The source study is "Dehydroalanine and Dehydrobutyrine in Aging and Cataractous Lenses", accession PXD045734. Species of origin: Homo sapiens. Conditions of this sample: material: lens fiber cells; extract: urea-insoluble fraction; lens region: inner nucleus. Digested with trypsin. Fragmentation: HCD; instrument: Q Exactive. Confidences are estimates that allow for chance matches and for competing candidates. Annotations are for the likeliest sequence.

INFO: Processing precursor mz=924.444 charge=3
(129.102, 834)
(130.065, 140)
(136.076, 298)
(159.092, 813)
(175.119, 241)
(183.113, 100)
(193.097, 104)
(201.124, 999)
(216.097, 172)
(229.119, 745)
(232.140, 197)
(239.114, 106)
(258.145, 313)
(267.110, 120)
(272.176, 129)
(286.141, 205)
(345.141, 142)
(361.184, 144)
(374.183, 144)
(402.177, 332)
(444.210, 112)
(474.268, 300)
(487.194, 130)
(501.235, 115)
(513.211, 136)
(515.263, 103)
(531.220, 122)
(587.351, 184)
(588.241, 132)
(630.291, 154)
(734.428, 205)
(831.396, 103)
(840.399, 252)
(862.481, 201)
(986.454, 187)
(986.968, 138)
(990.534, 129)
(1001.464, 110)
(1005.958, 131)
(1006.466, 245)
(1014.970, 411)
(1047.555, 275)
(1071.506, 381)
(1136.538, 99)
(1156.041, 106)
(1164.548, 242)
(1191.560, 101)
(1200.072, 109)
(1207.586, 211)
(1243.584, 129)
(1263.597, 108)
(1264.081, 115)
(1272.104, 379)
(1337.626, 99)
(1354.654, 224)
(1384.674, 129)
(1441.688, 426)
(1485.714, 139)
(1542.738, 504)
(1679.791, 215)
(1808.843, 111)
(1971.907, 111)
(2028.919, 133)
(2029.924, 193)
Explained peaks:
y1: 175.119
y2: 361.184
y3: 474.268
y4: 587.351
y5: 734.428
y6: 862.481
y7: 990.534
y8: 1047.555
y9: 1207.586
y10: 1354.654
y11: 1441.688
y12: 1542.738
y13: 1679.791
y13++: 840.399
y14: 1808.843
y15: 1971.907
y15++: 986.454
y16: 2028.919
y16++: 1014.970
y17++: 1071.506
y18++: 1164.548
y19++: 1200.072
y21++: 1272.104
b2: 229.119
b5: 444.210
b6: 630.291
y10-NH3: 1337.626
y13-H2O++: 831.396
y16-H2O++: 1005.958
y16-NH3++: 1006.466
y18-NH3++: 1156.041
y19-NH3++: 1191.560
y21-NH3++: 1263.597
a2: 201.124
SGA internal: 216.097
HT internal: 239.114
EH internal: 267.110
ESGA internal: 345.141
SGAW internal: 402.177
GYEH internal: 487.194
YEHT internal: 531.220
immonium Y: 136.076
immonium W: 159.092
y16 isotope: 2029.924
Best candidate: VESGAWIGYEHTSFC[+57.0215]GQQFILE[+57.0215]R [70%]; other [30%]